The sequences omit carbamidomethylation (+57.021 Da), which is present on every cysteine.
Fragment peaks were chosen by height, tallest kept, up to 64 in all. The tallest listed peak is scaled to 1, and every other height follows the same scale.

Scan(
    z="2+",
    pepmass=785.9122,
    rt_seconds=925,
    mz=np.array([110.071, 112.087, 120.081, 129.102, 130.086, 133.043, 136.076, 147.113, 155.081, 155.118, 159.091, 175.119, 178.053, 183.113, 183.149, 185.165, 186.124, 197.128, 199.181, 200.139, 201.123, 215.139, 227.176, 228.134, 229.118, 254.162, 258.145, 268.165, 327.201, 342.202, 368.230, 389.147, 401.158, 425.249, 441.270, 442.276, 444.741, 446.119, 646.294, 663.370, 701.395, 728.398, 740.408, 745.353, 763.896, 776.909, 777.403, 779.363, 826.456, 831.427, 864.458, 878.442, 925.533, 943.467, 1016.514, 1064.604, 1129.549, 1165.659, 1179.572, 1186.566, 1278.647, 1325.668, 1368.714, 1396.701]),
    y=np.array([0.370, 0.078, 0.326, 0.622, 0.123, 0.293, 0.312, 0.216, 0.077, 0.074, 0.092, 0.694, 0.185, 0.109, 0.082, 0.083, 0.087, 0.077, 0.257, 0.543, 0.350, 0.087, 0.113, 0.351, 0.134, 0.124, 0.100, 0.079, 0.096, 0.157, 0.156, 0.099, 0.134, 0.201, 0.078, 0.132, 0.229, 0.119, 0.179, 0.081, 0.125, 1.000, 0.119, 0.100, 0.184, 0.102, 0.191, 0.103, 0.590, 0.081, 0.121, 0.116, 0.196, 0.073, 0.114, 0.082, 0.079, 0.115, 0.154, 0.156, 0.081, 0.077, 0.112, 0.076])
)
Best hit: DLCTRVPTWGPLR
Confidence: 99%
Could also be: none found
Calculated mass: 1569.8086 Da
Intensity explained: 45%
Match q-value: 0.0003
Protein match: Interleukin enhancer-binding factor 3 (ILF3, Q12906)
Location: 235-247
Order not shown by the fragments: T4-R5, P7-T8, P11-L12
Annotation: {"imm. R-NH3": 112.09, "imm. C(cam)": 133.04, "internal-GP": 155.08, "imm. W": 159.09, "y_1": 175.12, "internal-VP": 197.13, "a_2": 201.12, "b_2": 229.12, "internal-GPL": 268.17, "y_3-NH3": 368.23, "b_3": 389.15, "y_4-NH3": 425.25, "y_4": 442.28, "b_5": 646.29, "y_12++": 728.40, "parent-H2O++": 776.91, "parent-NH3++": 777.40, "y_7": 826.46, "y_8": 925.53, "b_8": 943.47, "y_9-NH3": 1064.60, "b_9": 1129.55, "b_10": 1186.57, "y_11-NH3": 1325.67, "a_12": 1368.71, "b_12": 1396.70}

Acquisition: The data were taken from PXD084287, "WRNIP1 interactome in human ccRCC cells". This sample is of Homo sapiens origin. WRNIP1 was immunoprecipitated from human clear cell renal cell carcinoma 786-O cells, treated with the proteasome inhibitor MG132, to identify its binding partners by mass spectrometry. Recorded for this sample: strain: 786-O; material: cell lysate immunoprecipitate; health: clear cell renal cell carcinoma; treatment: MG132; time: 6 h; extract: anti-WRNIP1 immunoprecipitation. The proteins had been digested by trypsin. The peptide ions were fragmented by HCD; the mass spectrometer was Q Exactive HF.